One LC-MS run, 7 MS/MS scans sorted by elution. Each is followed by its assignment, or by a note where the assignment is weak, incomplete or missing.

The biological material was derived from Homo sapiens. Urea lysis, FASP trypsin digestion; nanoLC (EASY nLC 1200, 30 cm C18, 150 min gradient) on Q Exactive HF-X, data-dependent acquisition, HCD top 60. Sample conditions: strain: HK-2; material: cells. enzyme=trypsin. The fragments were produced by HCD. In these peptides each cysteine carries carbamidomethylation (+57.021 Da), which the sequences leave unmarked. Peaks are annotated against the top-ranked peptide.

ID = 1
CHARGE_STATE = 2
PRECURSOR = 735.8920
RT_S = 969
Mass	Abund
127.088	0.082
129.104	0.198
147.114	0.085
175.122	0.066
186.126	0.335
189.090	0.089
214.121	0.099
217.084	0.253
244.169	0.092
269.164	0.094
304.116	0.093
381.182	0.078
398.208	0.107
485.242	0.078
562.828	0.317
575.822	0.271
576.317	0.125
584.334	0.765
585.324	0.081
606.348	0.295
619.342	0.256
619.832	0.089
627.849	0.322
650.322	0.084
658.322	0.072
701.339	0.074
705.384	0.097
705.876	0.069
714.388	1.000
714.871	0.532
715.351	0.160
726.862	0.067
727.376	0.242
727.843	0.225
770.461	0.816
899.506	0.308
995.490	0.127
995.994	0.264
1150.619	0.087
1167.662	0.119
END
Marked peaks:
147.11	y1+
770.46	y6+
899.51	y7+
1167.66	y9+
584.33	y9++
627.85	y10++
217.08	b2+
304.12	b3+
129.10	y1-H2O+
575.82	y9-NH3++
619.34	y10-NH3++
189.09	a2+
727.38	precursor-NH3++
269.16	internal PK[Carbamyl]
398.21	internal PK[Carbamyl]E
485.24	internal ESPK[Carbamyl]
First choice: SESPK[Carbamyl]EPEQLRK - about even, 40%

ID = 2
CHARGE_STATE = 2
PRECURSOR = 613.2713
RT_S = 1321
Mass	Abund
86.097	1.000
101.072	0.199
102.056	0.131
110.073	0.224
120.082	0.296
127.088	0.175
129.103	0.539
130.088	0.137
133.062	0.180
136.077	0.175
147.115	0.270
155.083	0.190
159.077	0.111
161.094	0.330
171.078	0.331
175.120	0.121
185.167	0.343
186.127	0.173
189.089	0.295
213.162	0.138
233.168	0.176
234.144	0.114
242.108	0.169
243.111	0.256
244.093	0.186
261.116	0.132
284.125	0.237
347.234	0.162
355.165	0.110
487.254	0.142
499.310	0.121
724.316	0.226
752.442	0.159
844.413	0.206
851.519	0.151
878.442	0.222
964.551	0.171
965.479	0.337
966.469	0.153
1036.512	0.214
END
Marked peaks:
147.12	y1+
724.32	y6+
129.10	y1-H2O+
130.09	y1-NH3+
86.10	immonium L/I
First choice: DGDTLSCICGK - about even, 55%

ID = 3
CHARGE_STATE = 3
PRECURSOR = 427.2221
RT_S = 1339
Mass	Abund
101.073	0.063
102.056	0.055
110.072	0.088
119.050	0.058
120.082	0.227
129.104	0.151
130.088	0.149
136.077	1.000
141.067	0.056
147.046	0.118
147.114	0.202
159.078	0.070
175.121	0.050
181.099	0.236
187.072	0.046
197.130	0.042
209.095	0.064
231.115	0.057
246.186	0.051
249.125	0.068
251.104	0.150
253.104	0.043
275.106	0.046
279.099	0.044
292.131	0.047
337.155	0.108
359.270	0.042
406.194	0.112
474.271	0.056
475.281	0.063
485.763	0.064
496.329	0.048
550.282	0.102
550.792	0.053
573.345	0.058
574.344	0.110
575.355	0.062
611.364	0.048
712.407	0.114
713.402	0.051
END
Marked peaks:
147.11	y1+
246.19	y2+
359.27	y3+
496.33	y4+
611.36	y5+
712.41	y6+
292.13	b2+
129.10	y1-H2O+
130.09	y1-NH3+
485.76	y8-H2O++
550.28	y9-NH3++
275.11	b2-NH3+
231.12	internal FT-H2O
249.13	internal FT
101.07	immonium Q
102.06	immonium E
110.07	immonium H
120.08	immonium F
136.08	immonium Y
First choice: YQEFTDHLVK - almost certain, 99%
Matched intensity: 61% | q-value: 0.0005 | Taxon: Homo sapiens

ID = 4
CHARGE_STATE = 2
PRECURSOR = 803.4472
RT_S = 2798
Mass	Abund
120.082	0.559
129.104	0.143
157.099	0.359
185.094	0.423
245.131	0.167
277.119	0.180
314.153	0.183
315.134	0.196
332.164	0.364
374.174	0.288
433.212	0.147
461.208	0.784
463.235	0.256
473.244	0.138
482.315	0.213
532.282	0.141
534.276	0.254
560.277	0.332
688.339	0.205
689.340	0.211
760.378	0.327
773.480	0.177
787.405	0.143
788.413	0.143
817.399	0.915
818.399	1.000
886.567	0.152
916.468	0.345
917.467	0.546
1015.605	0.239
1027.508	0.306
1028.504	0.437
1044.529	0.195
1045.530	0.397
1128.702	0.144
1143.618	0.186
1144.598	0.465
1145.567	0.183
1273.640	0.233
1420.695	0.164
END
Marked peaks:
482.32	y4+
773.48	y6+
886.57	y7+
1015.61	y8+
1128.70	y9+
315.13	b3+
First choice: GEQYLELYKPLPR - highly likely, 85%
Matched intensity: 9% | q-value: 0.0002 | Taxon: Homo sapiens

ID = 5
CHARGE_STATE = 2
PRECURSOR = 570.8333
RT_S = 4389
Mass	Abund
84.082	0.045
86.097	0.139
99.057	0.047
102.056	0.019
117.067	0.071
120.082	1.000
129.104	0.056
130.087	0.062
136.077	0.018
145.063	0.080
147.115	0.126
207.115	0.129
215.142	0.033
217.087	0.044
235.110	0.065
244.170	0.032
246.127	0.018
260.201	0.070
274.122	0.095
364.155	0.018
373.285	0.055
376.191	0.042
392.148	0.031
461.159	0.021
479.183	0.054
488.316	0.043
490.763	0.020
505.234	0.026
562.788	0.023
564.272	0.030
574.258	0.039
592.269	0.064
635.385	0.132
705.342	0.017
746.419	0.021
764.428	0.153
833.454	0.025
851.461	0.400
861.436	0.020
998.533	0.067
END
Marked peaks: none
First choice: unknown

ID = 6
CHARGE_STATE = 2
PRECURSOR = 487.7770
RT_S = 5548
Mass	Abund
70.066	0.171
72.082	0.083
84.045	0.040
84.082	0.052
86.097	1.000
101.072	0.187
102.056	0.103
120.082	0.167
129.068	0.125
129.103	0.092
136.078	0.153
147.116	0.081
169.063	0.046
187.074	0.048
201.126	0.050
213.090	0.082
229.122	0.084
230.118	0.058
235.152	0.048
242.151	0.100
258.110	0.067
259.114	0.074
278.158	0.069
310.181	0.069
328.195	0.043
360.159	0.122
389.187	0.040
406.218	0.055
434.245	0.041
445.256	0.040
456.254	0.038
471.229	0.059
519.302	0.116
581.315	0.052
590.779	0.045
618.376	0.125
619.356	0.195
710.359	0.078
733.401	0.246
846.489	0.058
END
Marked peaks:
147.12	y1+
278.16	y2+
406.22	y3+
519.30	y4+
618.38	y5+
733.40	y6+
846.49	y7+
129.07	b2+
242.15	b3+
456.25	b5+
129.10	y1-H2O+
389.19	y3-NH3+
101.07	a2+
201.13	internal LD-CO
229.12	internal LD
328.20	internal LDV
72.08	immonium V
84.05	immonium Q-NH3
84.08	immonium K-NH3
86.10	immonium L/I
First choice: GALDVLQMK - almost certain, 99%
Matched intensity: 61% | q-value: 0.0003

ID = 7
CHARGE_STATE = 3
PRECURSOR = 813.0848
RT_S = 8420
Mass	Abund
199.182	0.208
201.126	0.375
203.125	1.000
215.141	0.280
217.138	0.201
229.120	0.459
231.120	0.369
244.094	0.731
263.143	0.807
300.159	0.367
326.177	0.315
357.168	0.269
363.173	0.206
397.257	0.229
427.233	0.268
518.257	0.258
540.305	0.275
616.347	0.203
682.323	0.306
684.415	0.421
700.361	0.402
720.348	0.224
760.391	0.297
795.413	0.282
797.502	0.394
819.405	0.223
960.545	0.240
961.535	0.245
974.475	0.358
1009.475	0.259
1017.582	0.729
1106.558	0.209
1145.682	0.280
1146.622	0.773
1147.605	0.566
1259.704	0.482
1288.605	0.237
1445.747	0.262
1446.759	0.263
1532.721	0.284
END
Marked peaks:
397.26	y3+
684.42	y6+
797.50	y7+
960.55	y8+
1017.58	y9+
1146.62	y10+
1259.70	y11+
244.09	b3+
300.16	internal LEG
First choice: AGDFGSVGATEWLEGYLSSLHLK - highly likely, 90%
Matched intensity: 30% | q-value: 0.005 | Taxon: Homo sapiens